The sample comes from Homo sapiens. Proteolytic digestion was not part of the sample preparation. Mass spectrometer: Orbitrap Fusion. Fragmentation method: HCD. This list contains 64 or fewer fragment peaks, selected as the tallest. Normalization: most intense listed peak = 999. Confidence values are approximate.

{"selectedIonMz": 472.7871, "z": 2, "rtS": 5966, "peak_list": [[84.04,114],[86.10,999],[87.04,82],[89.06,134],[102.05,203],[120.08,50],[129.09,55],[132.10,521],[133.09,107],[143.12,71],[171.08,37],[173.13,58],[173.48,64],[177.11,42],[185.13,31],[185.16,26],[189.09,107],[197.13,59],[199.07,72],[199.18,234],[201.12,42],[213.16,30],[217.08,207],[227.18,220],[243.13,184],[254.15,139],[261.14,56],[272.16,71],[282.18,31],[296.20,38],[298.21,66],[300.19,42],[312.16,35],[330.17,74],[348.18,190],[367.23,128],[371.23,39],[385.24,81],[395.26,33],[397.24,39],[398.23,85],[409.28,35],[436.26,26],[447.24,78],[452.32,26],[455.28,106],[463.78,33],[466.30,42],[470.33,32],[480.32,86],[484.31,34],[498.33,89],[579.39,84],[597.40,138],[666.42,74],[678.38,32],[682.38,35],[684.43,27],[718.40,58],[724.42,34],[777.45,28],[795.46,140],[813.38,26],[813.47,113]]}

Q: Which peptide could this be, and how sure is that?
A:
* LLASIVSEL - 99%

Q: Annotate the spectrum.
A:
m/z 86.10: immonium L/I
m/z 132.10: y1
m/z 199.18: a2
m/z 227.18: b2
m/z 217.08: internal-SE
m/z 102.05: immonium E
m/z 348.18: y3
m/z 243.13: y2-H2O
m/z 795.46: b8-H2O
m/z 254.15: internal-LAS-H2O
m/z 597.40: b6
m/z 367.23: b4-H2O
m/z 84.04: immonium E-H2O
m/z 813.47: b8
m/z 189.09: internal-SE-CO
m/z 498.33: b5
m/z 480.32: b5-H2O
m/z 579.39: b6-H2O
m/z 385.24: b4
m/z 447.24: y4
m/z 330.17: y3-H2O
m/z 666.42: b7-H2O
m/z 199.07: internal-SE-H2O
m/z 272.16: internal-LAS
m/z 298.21: b3
m/z 718.40: y7
m/z 173.13: internal-SI-CO
m/z 261.14: y2
m/z 201.12: internal-SI
m/z 300.19: internal-SIV
m/z 371.23: internal-ASIV
m/z 463.78: precursor-H2O^2+
m/z 470.33: a5
m/z 282.18: internal-SIV-H2O
m/z 185.13: internal-LA
m/z 213.16: internal-IV
m/z 684.43: b7
m/z 185.16: internal-IV-CO

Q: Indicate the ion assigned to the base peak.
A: At m/z 86.10: immonium L/I, corresponding to the immonium ion of leucine or isoleucine.